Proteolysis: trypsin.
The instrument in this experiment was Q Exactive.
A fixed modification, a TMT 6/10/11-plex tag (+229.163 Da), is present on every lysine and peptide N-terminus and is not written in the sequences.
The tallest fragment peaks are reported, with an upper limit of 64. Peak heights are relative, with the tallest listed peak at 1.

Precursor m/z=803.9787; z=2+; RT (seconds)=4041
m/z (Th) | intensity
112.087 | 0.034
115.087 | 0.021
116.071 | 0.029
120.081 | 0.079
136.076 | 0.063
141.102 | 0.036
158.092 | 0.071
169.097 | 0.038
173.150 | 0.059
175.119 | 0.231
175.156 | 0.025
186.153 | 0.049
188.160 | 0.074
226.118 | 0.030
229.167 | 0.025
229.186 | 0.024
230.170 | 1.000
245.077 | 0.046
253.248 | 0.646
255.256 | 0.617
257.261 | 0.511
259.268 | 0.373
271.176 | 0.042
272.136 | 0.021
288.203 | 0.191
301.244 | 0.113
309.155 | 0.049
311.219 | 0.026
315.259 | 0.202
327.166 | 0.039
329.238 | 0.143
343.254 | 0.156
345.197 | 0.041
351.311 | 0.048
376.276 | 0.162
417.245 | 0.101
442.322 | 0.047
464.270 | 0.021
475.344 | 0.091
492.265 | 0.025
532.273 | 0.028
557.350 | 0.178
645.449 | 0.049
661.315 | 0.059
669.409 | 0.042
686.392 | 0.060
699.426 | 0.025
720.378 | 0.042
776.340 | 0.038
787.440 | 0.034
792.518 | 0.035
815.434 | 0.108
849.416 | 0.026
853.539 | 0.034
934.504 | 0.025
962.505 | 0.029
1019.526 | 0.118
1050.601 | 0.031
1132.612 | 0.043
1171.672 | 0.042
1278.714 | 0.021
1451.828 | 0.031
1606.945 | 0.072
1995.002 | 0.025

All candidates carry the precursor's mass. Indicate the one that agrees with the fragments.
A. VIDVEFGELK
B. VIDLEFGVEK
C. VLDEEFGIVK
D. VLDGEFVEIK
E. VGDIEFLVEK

Which one? C, VLDEEFGIVK.

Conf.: firm, 99%
Matched peaks:
  376.276 y1+
  475.344 y2+
  645.449 y4+
  792.518 y5+
  1050.601 y7+
  1278.714 y9+
  329.238 b1+
  442.322 b2+
  557.350 b3+
  686.392 b4+
  815.434 b5+
  962.505 b6+
  1019.526 b7+
  1132.612 b8+
  301.244 a1+
  787.440 a5+
  934.504 a6+
  1606.945 parent+
  120.081 imm. F
  230.170 tag ion